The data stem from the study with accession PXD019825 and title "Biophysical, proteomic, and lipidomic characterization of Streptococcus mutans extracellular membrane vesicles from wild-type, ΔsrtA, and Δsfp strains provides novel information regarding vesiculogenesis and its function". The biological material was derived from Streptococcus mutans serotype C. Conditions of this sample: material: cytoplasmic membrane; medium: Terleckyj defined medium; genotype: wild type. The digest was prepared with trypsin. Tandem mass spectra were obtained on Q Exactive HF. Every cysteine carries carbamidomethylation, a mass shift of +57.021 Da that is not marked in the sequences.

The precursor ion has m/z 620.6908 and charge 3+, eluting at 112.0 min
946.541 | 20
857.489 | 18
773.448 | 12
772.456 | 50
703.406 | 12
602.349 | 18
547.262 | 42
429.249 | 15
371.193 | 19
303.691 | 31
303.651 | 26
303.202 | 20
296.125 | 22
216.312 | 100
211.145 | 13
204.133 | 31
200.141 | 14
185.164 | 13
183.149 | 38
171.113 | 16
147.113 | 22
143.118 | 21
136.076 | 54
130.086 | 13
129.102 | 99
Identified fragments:
| m/z | ion |
|---|---|
| 129.102 | y1-H2O+ |
| 130.086 | y1-NH3+ |
| 147.113 | y1+ |
| 204.133 | y2+ |
| 303.202 | y3+ |
| 371.193 | internal AGIE |
| 429.249 | b8-H2O++ |
| 602.349 | y6+ |
| 703.406 | b6+ |
| 772.456 | y8+ |
| 857.489 | b18++ |
| 946.541 | b9+ |
Possible peptides:
#1 KTFNLVATAAAGIEAVVGK	strong
Error: -0.6 ppm | Matched intensity: 46% | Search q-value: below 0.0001 | Protein: THUMP domain-containing protein (SMU_472, Q8DVL0) | Organism: Streptococcus mutans | Order not shown by the fragments: K1-V6, A7-A9, G12-I13, E14-V16